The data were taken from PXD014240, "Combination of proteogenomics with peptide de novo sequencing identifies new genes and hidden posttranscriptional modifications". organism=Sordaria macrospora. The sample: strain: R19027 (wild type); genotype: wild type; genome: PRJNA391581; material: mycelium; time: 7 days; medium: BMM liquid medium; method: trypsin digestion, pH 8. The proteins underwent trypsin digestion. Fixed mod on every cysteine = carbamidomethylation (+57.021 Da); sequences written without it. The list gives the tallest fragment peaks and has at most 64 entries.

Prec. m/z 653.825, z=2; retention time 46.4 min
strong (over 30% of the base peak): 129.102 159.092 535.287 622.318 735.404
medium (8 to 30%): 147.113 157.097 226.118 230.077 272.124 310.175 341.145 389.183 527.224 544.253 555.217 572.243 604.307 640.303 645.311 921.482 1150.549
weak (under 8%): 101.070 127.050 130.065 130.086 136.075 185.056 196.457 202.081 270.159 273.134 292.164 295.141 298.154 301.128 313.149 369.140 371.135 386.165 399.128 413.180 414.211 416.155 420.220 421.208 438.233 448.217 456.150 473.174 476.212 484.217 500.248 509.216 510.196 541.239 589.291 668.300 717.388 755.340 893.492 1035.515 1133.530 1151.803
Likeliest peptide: GVDNWISPQYK, probability 0.99
Modifications: none
Molecular formula: C60H87N15O18
Explained intensity: 87%
Bond coverage: 9 of 10
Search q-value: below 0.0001
Peak labels:
m/z 101.070: imm(Q)
m/z 129.102: a2+
m/z 130.086: y1-NH3+
m/z 136.075: imm(Y)
m/z 147.113: y1+
m/z 157.097: b2+
m/z 159.092: imm(W)
m/z 202.081: internal-DN-CO
m/z 226.118: internal-PQ
m/z 230.077: internal-DN
m/z 272.124: b3+
m/z 273.134: internal-NW-CO
m/z 292.164: y2-H2O+
m/z 295.141: internal-SPQ-H2O
m/z 301.128: internal-NW
m/z 310.175: y2+
m/z 313.149: internal-SPQ
m/z 369.140: b4-NH3+
m/z 386.165: b4+
m/z 389.183: internal-PQY
m/z 414.211: internal-NWI
m/z 416.155: internal-DNW
m/z 420.220: y3-H2O+
m/z 421.208: y3-NH3+
m/z 438.233: y3+
m/z 476.212: internal-SPQY
m/z 535.287: y4+
m/z 544.253: a5+
m/z 555.217: b5-NH3+
m/z 572.243: b5+
m/z 604.307: y5-H2O+
m/z 622.318: y5+
m/z 645.311: parent-NH3++
m/z 668.300: b6-NH3+
m/z 717.388: y6-H2O+
m/z 735.404: y6+
m/z 755.340: b7-NH3+
m/z 921.482: y7+
m/z 1035.515: y8+
m/z 1133.530: y9-NH3+
m/z 1150.549: y9+